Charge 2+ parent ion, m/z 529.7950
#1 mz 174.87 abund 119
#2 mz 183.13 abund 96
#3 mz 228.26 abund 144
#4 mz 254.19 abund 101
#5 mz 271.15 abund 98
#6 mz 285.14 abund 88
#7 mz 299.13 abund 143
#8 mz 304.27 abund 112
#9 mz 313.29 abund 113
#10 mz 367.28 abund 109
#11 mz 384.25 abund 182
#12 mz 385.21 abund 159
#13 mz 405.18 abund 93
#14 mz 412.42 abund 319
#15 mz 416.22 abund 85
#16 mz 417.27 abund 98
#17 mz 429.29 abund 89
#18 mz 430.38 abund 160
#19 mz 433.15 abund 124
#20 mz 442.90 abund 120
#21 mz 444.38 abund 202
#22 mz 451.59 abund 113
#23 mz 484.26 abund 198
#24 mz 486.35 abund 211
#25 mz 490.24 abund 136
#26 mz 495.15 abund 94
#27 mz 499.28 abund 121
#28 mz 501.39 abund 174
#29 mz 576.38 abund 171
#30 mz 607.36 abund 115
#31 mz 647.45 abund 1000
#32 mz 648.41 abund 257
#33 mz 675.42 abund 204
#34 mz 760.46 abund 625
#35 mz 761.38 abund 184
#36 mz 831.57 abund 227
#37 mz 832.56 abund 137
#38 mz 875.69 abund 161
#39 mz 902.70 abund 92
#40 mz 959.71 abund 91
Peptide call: VGAALETLER
Match probability: 0.99
Runners-up: none close
PTMs: none
Chemical formula: C45H79N13O16
Calculated mass: 1057.5768 Da
Precursor mass error: -1.3 ppm
Share of listed intensity explained: 52%
Cleavages seen: 7 of 9
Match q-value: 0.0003
Precursor neutral mass: 1057.575 Da
Peak identities:
#1 mz 174.87 abund 119 ?
#2 mz 183.13 abund 96 ?
#3 mz 228.26 abund 144 b3
#4 mz 254.19 abund 101 ?
#5 mz 271.15 abund 98 a4
#6 mz 285.14 abund 88 ?
#7 mz 299.13 abund 143 b4
#8 mz 304.27 abund 112 y2
#9 mz 313.29 abund 113 ?
#10 mz 367.28 abund 109 ?
#11 mz 384.25 abund 182 ?
#12 mz 385.21 abund 159 ?
#13 mz 405.18 abund 93 ?
#14 mz 412.42 abund 319 b5
#15 mz 416.22 abund 85 ?
#16 mz 417.27 abund 98 y3
#17 mz 429.29 abund 89 ?
#18 mz 430.38 abund 160 ?
#19 mz 433.15 abund 124 ?
#20 mz 442.90 abund 120 ?
#21 mz 444.38 abund 202 ?
#22 mz 451.59 abund 113 ?
#23 mz 484.26 abund 198 ?
#24 mz 486.35 abund 211 ?
#25 mz 490.24 abund 136 ?
#26 mz 495.15 abund 94 ?
#27 mz 499.28 abund 121 ?
#28 mz 501.39 abund 174 y4-NH3
#29 mz 576.38 abund 171 ?
#30 mz 607.36 abund 115 ?
#31 mz 647.45 abund 1000 y5
#32 mz 648.41 abund 257 y5 M+1
#33 mz 675.42 abund 204 ?
#34 mz 760.46 abund 625 y6
#35 mz 761.38 abund 184 y6 M+1
#36 mz 831.57 abund 227 y7
#37 mz 832.56 abund 137 y7 M+1
#38 mz 875.69 abund 161 ?
#39 mz 902.70 abund 92 y8
#40 mz 959.71 abund 91 y9

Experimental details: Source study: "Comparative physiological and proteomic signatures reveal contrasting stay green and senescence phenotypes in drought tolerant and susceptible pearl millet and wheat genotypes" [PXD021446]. The study's record names Triticum aestivum and [Pennisetum] glaucum subsp. monodii. Sample conditions: extract: total protein, SDS-PAGE pre-fractionated, in-gel tryptic digest. Proteins were digested with trypsin. The measurements used LTQ Orbitrap Elite as the mass spectrometer and CID for fragmentation. Expect fragment mass errors of up to 0.5 m/z.